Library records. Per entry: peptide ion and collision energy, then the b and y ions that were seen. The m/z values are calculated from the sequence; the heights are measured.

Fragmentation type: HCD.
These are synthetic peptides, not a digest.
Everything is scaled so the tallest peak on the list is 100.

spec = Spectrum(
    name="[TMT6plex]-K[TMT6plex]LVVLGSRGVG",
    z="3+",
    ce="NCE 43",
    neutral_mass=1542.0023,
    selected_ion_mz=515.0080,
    x=[175.108,294.218,350.760,388.230,400.294,449.828,475.262,506.370,532.284,534.881,578.397,587.428,645.368,656.447,700.512,744.436,799.581,843.505,898.649,956.589],
    y=[5,67,77,4,100,76,5,31,31,37,16,17,39,2,6,43,8,21,6,23],
    label=["y2","b1^2+","b2^2+","y4","b3^2+","b4^2+","y5","b5^2+","y6","b6^2+","b7^2+","b1","y7","b8^2+","b2","y8","b3","y9","b4","y10"]
)

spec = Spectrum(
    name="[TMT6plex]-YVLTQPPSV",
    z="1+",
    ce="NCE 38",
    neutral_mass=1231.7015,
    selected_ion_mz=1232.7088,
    x=[205.118,302.171,393.234,399.224,492.302,605.386,706.434,834.492],
    y=[5,30,100,49,97,68,41,16],
    label=["y2","y3","b1","y4","b2","b3","b4","b5"]
)

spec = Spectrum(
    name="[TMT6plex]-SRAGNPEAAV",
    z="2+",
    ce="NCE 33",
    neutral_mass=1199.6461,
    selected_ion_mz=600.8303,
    x=[118.086,189.123,260.160,358.206,406.732,471.254,473.303,486.256,506.772,542.291,715.405,941.500,1012.537,1083.574],
    y=[4,12,2,10,6,80,1,7,98,100,9,8,6,2],
    label=["y1","y2","y3","b5^2+","b6^2+","b7^2+","b2","y5","b8^2+","b9^2+","b5","b7","b8","b9"]
)

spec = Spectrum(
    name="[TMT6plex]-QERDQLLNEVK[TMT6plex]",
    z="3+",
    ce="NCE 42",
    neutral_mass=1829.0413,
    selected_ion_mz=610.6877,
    x=[322.190,358.229,376.276,379.703,443.733,475.344,487.271,500.275,556.817,604.387,613.838,643.372,672.396,678.359,718.430,727.894,736.917,758.399,831.514,886.458,944.598,999.542,1072.656,1112.626,1187.683,1226.669,1355.712],
    y=[13,26,100,77,33,48,25,21,13,20,28,4,3,21,30,4,5,19,13,6,4,4,2,2,1,3,4],
    label=["b3^2+","b1","y1","b4^2+","b5^2+","y2","b2","b6^2+","b7^2+","y3","b8^2+","b3","y9^2+","b9^2+","y4","b10^2+","y10^2+","b4","y5","b5","y6","b6","y7","b7","y8","b8","b9"]
)

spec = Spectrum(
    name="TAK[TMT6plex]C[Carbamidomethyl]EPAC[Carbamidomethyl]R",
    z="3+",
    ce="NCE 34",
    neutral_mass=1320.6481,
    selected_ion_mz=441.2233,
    x=[173.092,175.119,252.123,265.679,335.150,345.694,406.187,410.215,503.239,530.350,575.289,610.807,632.282,792.313,819.423],
    y=[14,11,11,5,3,2,7,2,100,22,34,6,7,9,2],
    label=["b2","y1","y4^2+","b3^2+","y2","b4^2+","y3","b5^2+","y4","b3","y7^2+","y8^2+","y5","y6","b5"]
)

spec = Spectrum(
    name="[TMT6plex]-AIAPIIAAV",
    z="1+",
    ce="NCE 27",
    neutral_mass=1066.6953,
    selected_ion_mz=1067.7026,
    x=[301.207,373.245,414.291,485.328,582.381,583.381,654.419,695.465,767.503,808.549,879.586,950.624],
    y=[10,2,36,100,7,19,7,49,2,69,61,41],
    label=["b1","y4","b2","b3","b4","y6","y7","b5","y8","b6","b7","b8"]
)

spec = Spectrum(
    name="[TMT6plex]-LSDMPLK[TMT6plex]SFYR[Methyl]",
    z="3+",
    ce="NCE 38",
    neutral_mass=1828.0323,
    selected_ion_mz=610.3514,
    x=[189.135,343.254,352.198,430.286,472.282,499.266,545.313,577.350,586.298,622.378,642.870,665.894,676.354,700.384,739.428,743.900,820.960,886.491,943.556,1153.693,1486.793],
    y=[72,28,5,7,4,5,100,26,11,21,86,19,31,5,22,28,13,5,3,7,3],
    label=["y1","b1","y2","b2","y5^2+","y3","b3","y7^2+","y4","b7^2+","y8^2+","b8^2+","b4","y9^2+","b9^2+","y10^2+","b10^2+","b6","y5","y7","y10"]
)

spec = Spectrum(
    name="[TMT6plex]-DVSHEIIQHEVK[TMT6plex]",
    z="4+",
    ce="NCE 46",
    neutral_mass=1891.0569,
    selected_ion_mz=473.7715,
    x=[334.682,345.197,371.226,376.276,399.203,444.266,455.745,475.344,512.287,531.298,576.317,604.387,668.357,741.446,797.399,910.483,1023.567],
    y=[55,58,6,60,100,35,19,49,3,77,1,30,16,7,15,4,1],
    label=["b4^2+","b1","y4^2+","y1","b5^2+","b2","b6^2+","y2","b7^2+","b3","b8^2+","y3","b4","y4","b5","b6","b7"]
)

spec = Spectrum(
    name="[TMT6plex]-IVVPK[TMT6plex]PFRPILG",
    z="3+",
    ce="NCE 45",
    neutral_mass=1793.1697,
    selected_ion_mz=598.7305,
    x=[189.123,302.207,343.254,399.260,442.323,498.355,541.391,555.361,578.874,620.415,627.400,676.934,702.430,726.469,799.482,1156.740,1253.793,1352.862,1451.930],
    y=[6,2,88,10,94,100,56,6,2,9,43,12,3,6,32,4,35,5,3],
    label=["y2","y3","b1","y4","b2","b5^2+","b3","y5","y8^2+","b7^2+","y9^2+","y10^2+","y6","y11^2+","y7","y8","y9","y10","y11"]
)

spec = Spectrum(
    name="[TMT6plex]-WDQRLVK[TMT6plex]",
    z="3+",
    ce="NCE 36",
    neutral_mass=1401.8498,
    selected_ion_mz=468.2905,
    x=[372.768,376.276,408.222,416.250,436.798,464.764,475.344,494.311,514.298,531.276,588.428,659.335],
    y=[2,25,5,7,100,1,17,1,2,72,13,3],
    label=["y4^2+","y1","b4^2+","b1","y5^2+","b5^2+","y2","y6^2+","b6^2+","b2","y3","b3"]
)

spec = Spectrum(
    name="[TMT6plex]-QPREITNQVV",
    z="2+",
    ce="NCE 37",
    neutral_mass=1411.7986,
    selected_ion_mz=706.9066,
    x=[118.086,217.155,358.229,427.258,455.282,477.782,534.804,598.833,611.383,648.367,740.425,853.509,954.557,1055.584,1068.600,1196.658],
    y=[3,5,21,2,2,4,23,100,1,25,2,2,2,13,10,8],
    label=["y1","y2","b1","b5^2+","b2","b6^2+","b7^2+","b8^2+","b3","b9^2+","b4","b5","b6","y9","b7","b8"]
)